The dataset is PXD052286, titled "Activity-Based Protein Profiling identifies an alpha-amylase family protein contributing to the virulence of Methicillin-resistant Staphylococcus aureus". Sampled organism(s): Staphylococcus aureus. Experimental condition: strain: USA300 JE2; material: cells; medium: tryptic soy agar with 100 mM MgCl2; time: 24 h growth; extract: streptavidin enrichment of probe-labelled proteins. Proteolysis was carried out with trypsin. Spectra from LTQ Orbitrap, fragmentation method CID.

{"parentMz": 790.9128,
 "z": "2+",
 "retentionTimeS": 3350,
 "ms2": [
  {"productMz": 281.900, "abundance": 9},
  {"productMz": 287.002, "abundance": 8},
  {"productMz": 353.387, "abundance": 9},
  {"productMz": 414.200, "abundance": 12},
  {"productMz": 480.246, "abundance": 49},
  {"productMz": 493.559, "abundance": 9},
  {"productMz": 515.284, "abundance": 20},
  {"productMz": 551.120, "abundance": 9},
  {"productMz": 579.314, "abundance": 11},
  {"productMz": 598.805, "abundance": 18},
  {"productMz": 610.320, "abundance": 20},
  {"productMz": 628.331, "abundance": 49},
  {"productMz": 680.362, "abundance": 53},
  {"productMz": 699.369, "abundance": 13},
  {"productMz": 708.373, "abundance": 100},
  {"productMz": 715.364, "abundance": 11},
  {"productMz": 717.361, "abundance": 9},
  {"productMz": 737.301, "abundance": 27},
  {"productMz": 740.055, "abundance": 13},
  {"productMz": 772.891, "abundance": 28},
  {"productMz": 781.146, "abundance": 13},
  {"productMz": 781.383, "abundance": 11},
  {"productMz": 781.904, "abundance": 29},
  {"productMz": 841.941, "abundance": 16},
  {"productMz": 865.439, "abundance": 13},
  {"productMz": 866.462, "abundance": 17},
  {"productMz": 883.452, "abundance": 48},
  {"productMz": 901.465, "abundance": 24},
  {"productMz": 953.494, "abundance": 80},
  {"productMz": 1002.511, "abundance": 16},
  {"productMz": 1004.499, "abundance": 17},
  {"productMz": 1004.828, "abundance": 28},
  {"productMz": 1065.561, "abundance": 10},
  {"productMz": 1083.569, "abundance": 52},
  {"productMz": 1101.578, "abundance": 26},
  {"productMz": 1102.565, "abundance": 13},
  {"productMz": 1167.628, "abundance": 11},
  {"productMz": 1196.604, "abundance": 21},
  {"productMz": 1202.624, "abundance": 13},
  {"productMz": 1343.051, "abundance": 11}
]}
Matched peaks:
mz,ion
480.246,y4
579.314,y5 +V
680.362,y6 +T
866.462,y8 +SV
953.494,y9 +S
1167.628,y11 +TI
414.200,b4
628.331,b6 +TI
715.364,b7 +S
901.465,b9 +SV
1002.511,b10 +T
1101.578,b11 +V
1202.624,b12 +T
610.320,b6-H2O
883.452,b9-H2O
1083.569,b11-H2O
781.904,prec-H2O++
Candidate: DVAQTISSVTVTNVF
P(correct): 99%
PTMs: none | Elemental formula: C69H113N17O25 | Calculated mass: 1579.8094 Da | Precursor mass error: +1.1 ppm | Explained intensity: 55% | Backbone bonds with an ion: 7 of 14 | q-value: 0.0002 | Source protein: Global transcriptional regulator CodY (codY, P63843) | Protein's organism: Staphylococcus aureus | Order not fixed by the main ion series: D1-Q4, T5-I6, S8-V9, N13-F15